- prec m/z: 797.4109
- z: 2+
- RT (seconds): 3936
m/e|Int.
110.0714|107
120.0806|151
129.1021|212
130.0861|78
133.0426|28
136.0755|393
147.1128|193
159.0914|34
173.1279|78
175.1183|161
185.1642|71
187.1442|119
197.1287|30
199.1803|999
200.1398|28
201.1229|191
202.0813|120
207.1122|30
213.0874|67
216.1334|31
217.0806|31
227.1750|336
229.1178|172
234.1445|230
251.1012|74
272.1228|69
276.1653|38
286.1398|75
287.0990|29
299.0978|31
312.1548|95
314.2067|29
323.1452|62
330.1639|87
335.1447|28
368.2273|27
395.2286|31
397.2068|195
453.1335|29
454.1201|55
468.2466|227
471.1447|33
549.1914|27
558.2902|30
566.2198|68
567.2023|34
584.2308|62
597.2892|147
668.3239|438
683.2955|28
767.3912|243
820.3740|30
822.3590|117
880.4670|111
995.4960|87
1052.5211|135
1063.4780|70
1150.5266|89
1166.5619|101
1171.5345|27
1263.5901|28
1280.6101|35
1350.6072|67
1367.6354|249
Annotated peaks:
ion	m/z
y1 +K	147.11
y2 +S	234.14
y3 +Y	397.21
y4 +A	468.25
y5 +E	597.29
y6 +A	668.32
y7 +V	767.39
y8 +L	880.47
y9 +D	995.50
y10 +G	1052.52
y11 +N	1166.56
y12 +N	1280.61
y13 +S	1367.64
b2 +II	227.18
b3 +S	314.21
y1-H2O	129.10
y1-NH3	130.09
y2-H2O	216.13
y12-NH3	1263.59
y13-NH3	1350.61
a2	199.18
internal IS-CO	173.13
internal IS	201.12
internal SN	202.08
internal DL	229.12
internal YS	251.10
internal AEA	272.12
internal GDL	286.14
internal NGD	287.10
imm(Y)	136.08
Candidates, best first:
1. IISNNGDLVAEAYSK - 99%
Mods: none; Chemical formula: C69H112N18O25; Monoisotopic mass: 1592.8046 Da; Matched intensity: 73%; Bond coverage: 13 of 14; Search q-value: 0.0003; Neutral mass: 1592.807 Da

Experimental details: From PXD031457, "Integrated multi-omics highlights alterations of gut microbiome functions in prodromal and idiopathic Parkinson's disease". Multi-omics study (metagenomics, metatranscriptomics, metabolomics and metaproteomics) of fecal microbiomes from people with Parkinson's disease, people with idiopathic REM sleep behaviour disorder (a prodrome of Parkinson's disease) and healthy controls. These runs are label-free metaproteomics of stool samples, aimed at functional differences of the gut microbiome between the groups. Sample details: organism: human gut metagenome; material: feces. Enzymatic digestion was performed using trypsin. Mass spectrometer: Q Exactive HF.